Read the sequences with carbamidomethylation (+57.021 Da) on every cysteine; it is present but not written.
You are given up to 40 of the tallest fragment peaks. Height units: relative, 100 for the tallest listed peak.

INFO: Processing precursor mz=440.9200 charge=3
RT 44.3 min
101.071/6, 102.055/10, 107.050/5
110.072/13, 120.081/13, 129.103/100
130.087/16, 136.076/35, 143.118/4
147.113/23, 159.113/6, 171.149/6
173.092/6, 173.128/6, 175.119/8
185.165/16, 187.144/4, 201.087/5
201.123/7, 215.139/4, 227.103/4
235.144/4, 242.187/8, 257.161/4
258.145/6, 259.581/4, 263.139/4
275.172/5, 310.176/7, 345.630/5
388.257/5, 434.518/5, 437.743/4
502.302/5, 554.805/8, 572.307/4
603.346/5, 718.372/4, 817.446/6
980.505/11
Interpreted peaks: y1 +K 147.113, y2 +Q 275.172, y3 +L 388.257, y4 +N 502.302, y5 +T 603.346, y6 +D 718.372, y7 +V 817.446, y8 +Y 980.505, y9^2+ +K 554.805, y1-H2O 129.103, y1-NH3 130.087, y2-H2O 257.161, y2-NH3 258.145, a2 185.165, Imm-Q 101.071, Imm-Y 136.076
Top hit: VLKYVDTNLQK
How sure: 90%
Mods: none
Error: -5.1 ppm
Share of listed intensity explained: 63%
Bond coverage: 9 of 10
Source protein: Mortality factor 4-like protein 1 (MORF4L1, Q9UBU8)
Measured neutral mass: 1319.738 Da
Stretches of unproven order: V1-L2

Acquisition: Species: Homo sapiens. Sample conditions: strain: K562; material: nuclear fraction; extract: total protein; method: nanoLC-MS/MS Q Exactive Plus, data-dependent. The proteins underwent trypsin digestion. Fragmentation mode: HCD.